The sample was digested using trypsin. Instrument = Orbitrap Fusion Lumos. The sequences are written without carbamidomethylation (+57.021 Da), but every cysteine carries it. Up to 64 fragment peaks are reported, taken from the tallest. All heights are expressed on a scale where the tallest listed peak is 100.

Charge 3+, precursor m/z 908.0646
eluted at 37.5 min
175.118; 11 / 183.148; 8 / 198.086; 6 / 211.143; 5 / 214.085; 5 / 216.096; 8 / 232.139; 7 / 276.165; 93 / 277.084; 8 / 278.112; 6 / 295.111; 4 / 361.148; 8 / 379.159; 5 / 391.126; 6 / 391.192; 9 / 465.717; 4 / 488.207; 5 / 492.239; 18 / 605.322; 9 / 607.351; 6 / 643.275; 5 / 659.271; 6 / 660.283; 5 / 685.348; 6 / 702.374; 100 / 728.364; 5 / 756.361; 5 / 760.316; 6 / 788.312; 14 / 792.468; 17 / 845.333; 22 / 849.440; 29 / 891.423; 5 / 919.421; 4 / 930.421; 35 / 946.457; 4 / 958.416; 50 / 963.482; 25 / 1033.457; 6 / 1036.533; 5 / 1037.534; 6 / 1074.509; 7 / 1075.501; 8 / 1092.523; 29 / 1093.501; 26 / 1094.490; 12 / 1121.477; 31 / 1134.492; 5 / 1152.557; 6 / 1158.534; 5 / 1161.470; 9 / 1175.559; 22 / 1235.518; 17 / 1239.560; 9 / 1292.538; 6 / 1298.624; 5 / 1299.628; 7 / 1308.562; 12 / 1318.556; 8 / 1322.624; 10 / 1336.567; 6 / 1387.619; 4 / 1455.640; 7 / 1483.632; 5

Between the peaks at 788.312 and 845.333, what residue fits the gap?
The distance between the peaks is 57.021, which fits the residue mass of glycine (G), 57.021.

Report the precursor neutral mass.
Using (m/z − 1.00728) × 3, the mass is 2721.172 Da.

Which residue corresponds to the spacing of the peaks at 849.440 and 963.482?
Observed difference: 114.042. Matching residue: asparagine (N). Residue mass: 114.043.

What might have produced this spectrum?
SDERGNEGLYNTFM(+15.99)ENFPITDTR [99%]

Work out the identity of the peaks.
702.374 is y6 | 276.165 is y2 | 958.416 is b9 | 930.421 is y15-H2O^2+ | 1121.477 is b10 | 1092.523 is y9 | 849.440 is y7 | 963.482 is y8 | 845.333 is b8 | 1175.559 is y10-CH4SO | 492.239 is y4 | 1235.518 is b11 | 788.312 is b7 | 175.118 is y1 | 1322.624 is y11-CH4SO | 605.322 is y5 | 1239.560 is y10 | 391.192 is y3 | 1318.556 is b12-H2O | 1075.501 is y9-NH3 | 183.148 is internal PI-CO | 277.084 is internal M(+15.99)E | 216.096 is internal NT | 361.148 is internal YNT-H2O | 1455.640 is a13 | 1074.509 is y9-H2O | 1336.567 is b12 | 685.348 is y6-NH3 | 659.271 is b6 | 278.112 is internal YN | 391.126 is internal M(+15.99)EN | 760.316 is a7 | 198.086 is internal NT-H2O | 1483.632 is b13 | 379.159 is internal YNT | 211.143 is internal PI | 488.207 is b4 | 946.457 is y8-NH3 | 295.111 is internal FM(+15.99)

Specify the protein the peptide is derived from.
DNA-directed RNA polymerase subunit beta (rpoB, A5FIJ3), residues 41 to 63.

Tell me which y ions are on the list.
y1, y2, y3, y4, y5, y6, y7, y8, y9 and y10.

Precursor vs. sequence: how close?
By calculation the m/z is 908.0732, which means an error of -9.4 ppm.

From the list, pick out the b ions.
b4, b6, b7, b8, b9, b10, b11, b12 and b13.